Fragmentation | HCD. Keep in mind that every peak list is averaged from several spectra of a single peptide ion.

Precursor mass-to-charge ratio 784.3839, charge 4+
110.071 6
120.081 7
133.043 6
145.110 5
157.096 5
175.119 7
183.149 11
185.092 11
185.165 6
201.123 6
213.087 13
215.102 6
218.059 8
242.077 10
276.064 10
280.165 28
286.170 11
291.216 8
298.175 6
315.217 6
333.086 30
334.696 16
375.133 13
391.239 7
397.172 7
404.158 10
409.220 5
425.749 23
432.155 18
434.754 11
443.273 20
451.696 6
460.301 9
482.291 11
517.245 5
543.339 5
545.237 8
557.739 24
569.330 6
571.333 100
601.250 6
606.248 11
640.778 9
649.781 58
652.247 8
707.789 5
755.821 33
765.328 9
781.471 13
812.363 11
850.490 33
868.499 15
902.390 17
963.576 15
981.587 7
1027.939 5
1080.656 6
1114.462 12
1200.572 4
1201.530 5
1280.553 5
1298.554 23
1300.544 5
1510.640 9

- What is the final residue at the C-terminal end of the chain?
  Arginine, i.e. R.

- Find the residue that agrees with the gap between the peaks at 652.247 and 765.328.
  Here the gap is 113.081, a match for leucine or isoleucine (L/I) with its residue mass of 113.084.

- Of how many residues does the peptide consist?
  Peptide length = 26 residues.

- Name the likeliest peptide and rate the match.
  (itraq4)-VAQQPLSLVGC(cam)DVLPDPSPDHLY(ph)SFR (firm)

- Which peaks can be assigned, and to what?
  571.333 [b4] | 649.781 [y10^2] | 850.490 [b7-H2O] | 755.821 [y12^2] | 333.086 [int. GC(cam)D] | 280.165 [int. PLS-H2O] | 557.739 [y8^2] | 1298.554 [y10] | 443.273 [b3] | 432.155 [int. VGC(cam)D] | 902.390 [y6] | 868.499 [b7] | 963.576 [b8-H2O] | 375.133 [int. C(cam)DV] | 781.471 [b6] | 213.087 [int. PD] | 1114.462 [y8] | 185.092 [int. PS] | 812.363 [y13^2] | 276.064 [int. C(cam)D] | 1510.640 [y12] | 640.778 [y10-H2O^2] | 765.328 [y5] | 652.247 [y4] | 218.059 [int. GC(cam)] | 175.119 [y1] | 981.587 [b8] | 120.081 [imm. F] | 397.172 [int. PDPS] | 451.696 [y6^2] | 133.043 [imm. C(cam)] | 1080.656 [b9] | 298.175 [int. PLS] | 110.071 [imm. H] | 601.250 [y9^2] | 201.123 [int. LS] | 215.102 [int. DV] | 315.217 [b2] | 1027.939 [y17^2] | 543.339 [a4] | 1280.553 [y10-H2O] | 157.096 [int. VG] | 409.220 [y3] | 145.110 [whole tag]

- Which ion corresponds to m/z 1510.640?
  The peak at m/z 1510.640 belongs to y12, i.e. the last 12 residues (PDPSPDHLYSFR), charge 1+.

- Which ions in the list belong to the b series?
  b2, b3, b4, b6, b7, b8 and b9.

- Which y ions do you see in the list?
  y1, y3, y4, y5, y6, y8, y9, y10, y12, y13 and y17.

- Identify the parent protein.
  Actin filament-associated protein 1-like 2 (Afap1l2, Q5DTU0), residues 391 to 416.